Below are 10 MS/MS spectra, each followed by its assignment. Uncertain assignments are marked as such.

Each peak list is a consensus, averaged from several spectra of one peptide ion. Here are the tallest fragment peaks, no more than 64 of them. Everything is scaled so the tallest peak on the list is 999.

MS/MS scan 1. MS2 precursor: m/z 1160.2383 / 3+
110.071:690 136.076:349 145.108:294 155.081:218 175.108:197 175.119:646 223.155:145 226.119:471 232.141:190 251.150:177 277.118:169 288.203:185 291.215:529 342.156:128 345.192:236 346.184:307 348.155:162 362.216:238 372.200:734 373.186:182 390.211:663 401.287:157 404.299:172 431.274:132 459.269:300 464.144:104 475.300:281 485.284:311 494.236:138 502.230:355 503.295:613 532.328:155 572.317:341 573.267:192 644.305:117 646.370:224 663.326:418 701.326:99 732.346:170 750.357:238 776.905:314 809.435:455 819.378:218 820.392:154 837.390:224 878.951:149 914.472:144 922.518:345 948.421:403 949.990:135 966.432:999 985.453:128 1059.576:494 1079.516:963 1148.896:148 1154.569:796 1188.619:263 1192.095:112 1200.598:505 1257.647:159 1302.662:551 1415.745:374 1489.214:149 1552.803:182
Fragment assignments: y1+ +R 175.119, y2+ +I 288.203, y3+ +I 401.287, y4+ +M 532.328, y5+ +N 646.370, y6+ +Y 809.435, y7+ +L 922.518, y8+ +H 1059.576, y9+ +E 1188.619, y10+ +N 1302.662, y11+ +L 1415.745, y12+ +H 1552.803, y12++ 776.905, y14++ +GF 878.951, y15++ +A 914.472, y16++ +A 949.990, y21++ 1200.598, b1+ +[+144.1021]-S 232.141, b3+ +GT 390.211, b4+ +I 503.295, b5+ +C[+57.0215] 663.326, b6+ +S 750.357, b7+ +S 837.390, b8+ +E 966.432, b9+ +L 1079.516, y21-NH3++ 1192.095, b3-H2O+ 372.200, b4-H2O+ 485.284, b6-H2O+ 732.346, b7-H2O+ 819.378, b8-H2O+ 948.421, a3+ 362.216, a4+ 475.300, prec-NH3+++ 1154.569, int PG 155.081, int HL-CO 223.155, int PGA 226.119, int HL 251.150, int FE 277.118, int GFH 342.156, int AFE 348.155, int PGAF 373.186, int C[+57.0215]SSE 464.144, int HLNE 494.236, int PGAFE 502.230, int PGAFEA 573.267, H immonium 110.071, Y immonium 136.076, intact tag 145.108, b7-H2O+ M+1 820.392
Match: [+144.1021]-SGTIC[+57.0215]SSELPGAFEAAGFHLNEHLYNMIIR
Posterior probability: 0.99
Runners-up: none close
Monoisotopic mass: 3477.6931 Da

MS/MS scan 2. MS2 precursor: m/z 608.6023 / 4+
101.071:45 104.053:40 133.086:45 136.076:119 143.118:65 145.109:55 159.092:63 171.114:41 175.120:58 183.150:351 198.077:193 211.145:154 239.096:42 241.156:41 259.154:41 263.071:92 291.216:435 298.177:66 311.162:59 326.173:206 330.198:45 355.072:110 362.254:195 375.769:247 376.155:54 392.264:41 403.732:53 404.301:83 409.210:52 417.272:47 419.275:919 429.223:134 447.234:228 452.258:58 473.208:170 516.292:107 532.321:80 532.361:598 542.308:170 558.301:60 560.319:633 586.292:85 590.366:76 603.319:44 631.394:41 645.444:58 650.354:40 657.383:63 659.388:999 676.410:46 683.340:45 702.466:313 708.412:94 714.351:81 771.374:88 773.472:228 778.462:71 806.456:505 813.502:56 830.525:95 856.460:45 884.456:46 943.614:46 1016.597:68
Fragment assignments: y1+ +K[+144.1021] 291.216, y2+ +A 362.254, y3+ +G 419.275, y4+ +I 532.361, y5+ +I 645.444, y6+ +G 702.466, y7+ +Q 830.525, y8+ +L 943.614, y12++ 708.412, b1+ +[+144.1021]-N 259.154, b3+ +ST 447.234, b4+ +I 560.319, b5+ +V 659.388, b6+ +F 806.456, b8+ +PL 1016.597, y12-CH4SO++ 676.410, b3-H2O+ 429.223, b4-H2O+ 542.308, a4+ 532.321, a5+ 631.394, a6+ 778.462, int GI-CO 143.118, int GI 171.114, int PL-CO 183.150, int PL 211.145, int DM[+15.9949] 263.071, int PID 326.173, int IDM[+15.9949] 376.155, int PIDM[+15.9949] 473.208, int PIDM[+15.9949]L 586.292, int PLPIDM[+15.9949] 683.340, int PIDM[+15.9949]LQ 714.351, Q immonium 101.071, M immonium 104.053, intact tag 145.109
Match: [+144.1021]-NSTIVFPLPIDM[+15.9949]LQGIIGAK[+144.1021]
Posterior probability: 0.99
Runners-up: none close
Monoisotopic mass: 2430.3800 Da

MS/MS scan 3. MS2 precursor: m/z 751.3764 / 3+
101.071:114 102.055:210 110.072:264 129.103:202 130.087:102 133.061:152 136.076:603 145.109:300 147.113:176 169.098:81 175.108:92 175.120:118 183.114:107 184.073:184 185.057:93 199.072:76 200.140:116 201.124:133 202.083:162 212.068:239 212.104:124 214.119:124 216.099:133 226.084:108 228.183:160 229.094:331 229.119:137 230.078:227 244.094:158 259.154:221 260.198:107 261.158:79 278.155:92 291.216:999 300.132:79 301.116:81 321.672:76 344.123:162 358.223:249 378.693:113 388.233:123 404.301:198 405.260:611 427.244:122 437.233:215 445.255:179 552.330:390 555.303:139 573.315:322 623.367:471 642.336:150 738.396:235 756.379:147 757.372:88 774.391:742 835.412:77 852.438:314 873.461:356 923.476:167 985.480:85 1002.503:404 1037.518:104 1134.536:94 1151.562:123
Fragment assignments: y1+ +K[+144.1021] 291.216, y2+ +N 405.260, y3+ +F 552.330, y4+ +A 623.367, y5+ +D 738.396, y6+ +N 852.438, y7+ +A 923.476, y8+ +N 1037.518, y9+ +N 1151.562, b1+ +[+144.1021]-N 259.154, b2+ +V 358.223, b3+ +S 445.255, b4+ +Q 573.315, b6+ +SN 774.391, b7+ +V 873.461, b8+ +E 1002.503, y2-NH3+ 388.233, y6-NH3+ 835.412, y9-NH3+ 1134.536, b3-H2O+ 427.244, b4-H2O+ 555.303, b5-H2O+ 642.336, b6-H2O+ 756.379, b8-NH3+ 985.480, int SN-H2O 184.073, int VE-CO 201.124, int SN 202.083, int NV 214.119, int SQ 216.099, int NN 229.094, int VE 229.119, int ND 230.078, int NNA 300.132, int AND 301.116, Q immonium 101.071, E immonium 102.055, intact tag 145.109, b6-H2O+ M+1 757.372
Match: [+144.1021]-NVSQSNVEVNNANDAFNK[+144.1021]
Posterior probability: 0.99
Runners-up: none close
Monoisotopic mass: 2251.1073 Da

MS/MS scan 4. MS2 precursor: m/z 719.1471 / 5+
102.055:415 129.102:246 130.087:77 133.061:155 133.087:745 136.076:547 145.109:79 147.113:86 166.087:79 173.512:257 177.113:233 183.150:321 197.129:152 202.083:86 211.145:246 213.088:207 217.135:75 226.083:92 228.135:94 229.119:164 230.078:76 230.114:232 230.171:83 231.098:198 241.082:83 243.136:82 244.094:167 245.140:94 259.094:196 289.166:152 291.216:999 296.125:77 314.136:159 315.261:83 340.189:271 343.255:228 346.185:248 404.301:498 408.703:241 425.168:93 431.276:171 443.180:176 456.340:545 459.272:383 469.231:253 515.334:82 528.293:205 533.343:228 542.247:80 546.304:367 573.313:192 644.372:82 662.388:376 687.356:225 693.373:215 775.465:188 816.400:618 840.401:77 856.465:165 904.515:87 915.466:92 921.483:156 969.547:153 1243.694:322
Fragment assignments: y1+ +K[+144.1021] 291.216, y2+ +I 404.301, y3+ +E 533.343, y4+ +E 662.388, y5+ +I 775.465, y6+ +E 904.515, y9+ +PIE 1243.694, b2+ +[+144.1021]-SN 346.185, b3+ +I 459.272, b5+ +GG 573.313, b6+ +N 687.356, b7+ +E 816.400, b8+ +V 915.466, y3-H2O+ 515.334, y4-H2O+ 644.372, a3+ 431.276, int IGG 228.135, int PDT-H2O 296.125, int PDT 314.136, int PIE 340.189, int PDTE 443.180, int PIEE 469.231, int PDTEV 542.247, E immonium 102.055, intact tag 145.109
Match: [+144.1021]-SNIGGNEVDADENSFNPDTEVPIEEIEEIK[+144.1021]
Posterior probability: 0.90
Runners-up: none close
Monoisotopic mass: 3590.6991 Da | Source protein: Subtilisin-like protease 1 (SUB1, Q8I0V0) | Residues: 60-89

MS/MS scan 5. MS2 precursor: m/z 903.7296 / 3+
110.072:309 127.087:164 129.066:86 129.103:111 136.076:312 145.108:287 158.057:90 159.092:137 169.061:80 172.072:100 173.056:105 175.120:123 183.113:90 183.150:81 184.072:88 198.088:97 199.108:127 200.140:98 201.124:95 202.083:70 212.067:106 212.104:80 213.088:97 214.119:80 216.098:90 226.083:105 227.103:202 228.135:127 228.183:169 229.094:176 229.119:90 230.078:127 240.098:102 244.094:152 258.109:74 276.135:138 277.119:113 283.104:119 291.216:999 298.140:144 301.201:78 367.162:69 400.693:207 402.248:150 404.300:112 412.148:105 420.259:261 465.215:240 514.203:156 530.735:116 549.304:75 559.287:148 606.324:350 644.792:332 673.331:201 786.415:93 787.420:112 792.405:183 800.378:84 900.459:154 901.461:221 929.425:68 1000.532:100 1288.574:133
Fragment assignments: y1+ +K[+144.1021] 291.216, y2+ +E 420.259, y3+ +E 549.304, y4+ +G 606.324, y5+ +W 792.405, b7++ 514.203, y2-H2O+ 402.248, b6-H3PO4+ 800.378, b6-H3PO4++ 400.693, b7-H3PO4+ 929.425, b7-H3PO4++ 465.215, b8-H3PO4++ 530.735, b10-H3PO4+ 1288.574, b10-H3PO4++ 644.792, int PEA 298.140, W immonium 159.092, intact tag 145.108
Match: [+144.1021]-S[+79.9663]NSRNDEMLDPEASFWGEEK[+144.1021]
Posterior probability: 0.50
Runners-up: [+144.1021]-SNS[+79.9663]RNDEMLDPEASFWGEEK[+144.1021], probability 0.40

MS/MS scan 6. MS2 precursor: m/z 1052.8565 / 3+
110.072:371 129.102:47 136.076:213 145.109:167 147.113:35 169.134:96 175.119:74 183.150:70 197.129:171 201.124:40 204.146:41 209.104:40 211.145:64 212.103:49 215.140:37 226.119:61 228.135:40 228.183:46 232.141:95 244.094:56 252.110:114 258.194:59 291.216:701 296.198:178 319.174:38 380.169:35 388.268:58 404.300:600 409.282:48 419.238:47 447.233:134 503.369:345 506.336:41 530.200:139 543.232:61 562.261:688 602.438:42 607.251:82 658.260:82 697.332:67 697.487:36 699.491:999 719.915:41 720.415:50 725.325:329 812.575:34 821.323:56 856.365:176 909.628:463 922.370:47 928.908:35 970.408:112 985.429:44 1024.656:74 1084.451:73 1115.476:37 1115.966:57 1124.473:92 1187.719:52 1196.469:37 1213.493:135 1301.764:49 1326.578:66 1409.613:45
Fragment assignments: y1+ +K[+144.1021] 291.216, y2+ +L 404.300, y3+ +V 503.369, y4+ +V 602.438, y5+ +P 699.491, y6+ +I 812.575, y7+ +P 909.628, y8+ +D 1024.656, y9+ +Y 1187.719, y10+ +N 1301.764, y11++ +H 719.915, b1+ +[+144.1021]-S 232.141, b2+ +S 319.174, b3+ +Q 447.233, b4+ +D 562.261, b5+ +Y 725.325, b6+ +M 856.365, b7+ +N 970.408, b8+ +N 1084.451, b9+ +E 1213.493, b10+ +L 1326.578, b16++ 985.429, b18++ +YD 1124.473, b9-NH3+ 1196.469, b11-H2O+ 1409.613, b18-H2O++ 1115.476, b18-NH3++ 1115.966, a1+ 204.146, a3+ 419.238, a5+ 697.332, int PV-CO 169.134, int PI-CO 183.150, int PV 197.129, int AH 209.104, int PI 211.145, int LT 215.140, int QD 244.094, int HN 252.110, int PVV 296.198, int GAHN 380.169, int IPVV 409.282, int PIPVV 506.336, int HNYD 530.200, H immonium 110.072, Y immonium 136.076, intact tag 145.109, y11++ M+1 720.415
Match: [+144.1021]-SSQDYMNNELTYGAHNYDPIPVVLK[+144.1021]
Posterior probability: 0.99
Runners-up: none close
Monoisotopic mass: 3155.5477 Da | Source protein: Ornithine aminotransferase (OAT, Q6LFH8) | Residues: 9-33

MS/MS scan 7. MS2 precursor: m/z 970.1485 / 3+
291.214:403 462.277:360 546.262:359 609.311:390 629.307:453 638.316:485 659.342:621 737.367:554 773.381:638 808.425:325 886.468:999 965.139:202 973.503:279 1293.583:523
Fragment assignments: y1+ +K[+144.1021] 291.214, y3+ +GN 462.277, y4+ +M[+15.9949] 609.311, y5+ +Q 737.367, y10+ 1293.583, b4+ 546.262, b5+ +I 659.342, b6+ +N 773.381, b7+ +I 886.468, b8+ +S 973.503
Match: [+144.1021]-SEANINISSNTLNINDNNVQM[+15.9949]GNK[+144.1021]
Posterior probability: 0.90
Runners-up: none close
Monoisotopic mass: 2907.4236 Da

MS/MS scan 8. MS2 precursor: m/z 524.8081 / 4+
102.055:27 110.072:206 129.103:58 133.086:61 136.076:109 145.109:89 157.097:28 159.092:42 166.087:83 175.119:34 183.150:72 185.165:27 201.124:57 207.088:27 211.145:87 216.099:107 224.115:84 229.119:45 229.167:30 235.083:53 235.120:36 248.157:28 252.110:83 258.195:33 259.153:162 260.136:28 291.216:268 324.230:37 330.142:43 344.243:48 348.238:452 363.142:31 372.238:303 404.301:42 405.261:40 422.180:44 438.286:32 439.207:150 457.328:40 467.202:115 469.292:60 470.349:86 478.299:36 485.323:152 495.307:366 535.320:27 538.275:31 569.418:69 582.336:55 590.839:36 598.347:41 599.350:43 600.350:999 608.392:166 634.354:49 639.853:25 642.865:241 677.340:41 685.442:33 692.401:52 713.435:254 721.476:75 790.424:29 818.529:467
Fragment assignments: y1+ +K[+144.1021] 291.216, y2+ +G 348.238, y3+ +F 495.307, y3++ 248.157, y4+ +L 608.392, y5+ +L 721.476, y6+ +P 818.529, y7++ +H 478.299, y8++ +N 535.320, y9++ +Q 599.350, y10++ +S 642.865, y11++ +V 692.401, b1+ +[+144.1021]-N 259.153, b2+ +L 372.238, b3+ +I 485.323, b4+ +D 600.350, b5+ +L 713.435, b10++ 639.853, y9-NH3++ 590.839, y10-NH3++ 634.354, b4-H2O+ 582.336, a2+ 344.243, a3+ 457.328, a5+ 685.442, int PL-CO 183.150, int ID-CO 201.124, int PL 211.145, int SQ 216.099, int NH-CO 224.115, int ID 229.119, int HP 235.120, int NH 252.110, int PLL 324.230, int SQN 330.142, int SQNH 467.202, H immonium 110.072, intact tag 145.109
Match: [+144.1021]-NLIDLVSQNHPLLFGK[+144.1021]
Posterior probability: 0.99
Runners-up: none close
Monoisotopic mass: 2095.2033 Da

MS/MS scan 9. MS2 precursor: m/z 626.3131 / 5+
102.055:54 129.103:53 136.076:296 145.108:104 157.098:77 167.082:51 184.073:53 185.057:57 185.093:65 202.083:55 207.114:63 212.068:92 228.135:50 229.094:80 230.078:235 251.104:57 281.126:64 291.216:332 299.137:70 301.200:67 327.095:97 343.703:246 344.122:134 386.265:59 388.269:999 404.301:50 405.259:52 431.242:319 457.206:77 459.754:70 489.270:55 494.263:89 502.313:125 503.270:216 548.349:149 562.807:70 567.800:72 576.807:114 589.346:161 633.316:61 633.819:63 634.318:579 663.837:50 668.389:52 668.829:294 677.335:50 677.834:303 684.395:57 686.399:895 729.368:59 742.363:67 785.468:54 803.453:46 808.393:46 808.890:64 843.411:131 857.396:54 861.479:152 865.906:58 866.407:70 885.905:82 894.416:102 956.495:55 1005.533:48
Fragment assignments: y1+ +K[+144.1021] 291.216, y2+ +P 388.269, y3+ +N 502.313, y4+ +S 589.346, y5+ +P 686.399, y5++ 343.703, y6+ +V 785.468, b2+ +[+144.1021]-MK[+144.1021] 548.349, b5+ +PTD 861.479, b5++ 431.242, b6++ +G 459.754, b7+ +S 1005.533, b7++ 503.270, b8++ +F 576.807, b9++ +D 634.318, b10++ +S 677.834, b12++ +FN 808.393, b13++ +D 865.906, b14++ +G 894.416, y5-H2O+ 668.389, b7-H2O++ 494.263, b8-H2O++ 567.800, b10-H2O++ 668.829, b11-H2O++ 742.363, b13-NH3++ 857.396, b14-NH3++ 885.905, int GV-CO 129.103, int GV 157.098, int PS-H2O 167.082, int SN-H2O 184.073, int PS 185.093, int SN 202.083, int NL 228.135, int NN 229.094, int ND 230.078, int PSN-H2O 281.126, int PSN 299.137, int DNN 344.122, int DNNL 457.206, intact tag 145.108, b12++ M+1 808.890, b13++ M+1 866.407
Match: [+144.1021]-MK[+144.1021]PTDGSFDSFNDGVDNNLVPSNPK[+144.1021]
Posterior probability: 0.99
Runners-up: none close
Monoisotopic mass: 3126.5293 Da

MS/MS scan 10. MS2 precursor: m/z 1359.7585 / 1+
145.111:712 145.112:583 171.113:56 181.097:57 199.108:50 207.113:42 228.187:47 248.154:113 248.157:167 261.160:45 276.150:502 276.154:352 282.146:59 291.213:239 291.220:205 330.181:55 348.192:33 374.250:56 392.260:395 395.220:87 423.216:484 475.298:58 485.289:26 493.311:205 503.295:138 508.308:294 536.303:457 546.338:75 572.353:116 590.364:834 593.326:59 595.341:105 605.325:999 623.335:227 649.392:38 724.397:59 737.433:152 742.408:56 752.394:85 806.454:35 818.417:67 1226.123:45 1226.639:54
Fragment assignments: y1+ +K[+144.1021] 291.213, y2+ +T 392.260, y3+ +T 493.311, y4+ +P 590.364, y5+ +F 737.433, b1+ +[+144.1021]-M 276.150, b2+ +F 423.216, b3+ +L 536.303, b4+ +S 623.335, y2-H2O+ 374.250, y3-H2O+ 475.298, y4-H2O+ 572.353, y6-H2O+ 806.454, b4-H2O+ 605.325, b5-H2O+ 752.394, a1+ 248.154, a2+ 395.220, a3+ 508.308, a4+ 595.341, int PT-CO 171.113, int PT-H2O 181.097, int PT 199.108, int FL 261.160, int FLS-H2O 330.181, int FLS 348.192, intact tag 145.111
Match: [+144.1021]-MFLSFPTTK[+144.1021]
Posterior probability: 0.99
Runners-up: none close
Monoisotopic mass: 1358.7512 Da

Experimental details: Species sampled: Plasmodium falciparum. How were the ions fragmented? By HCD.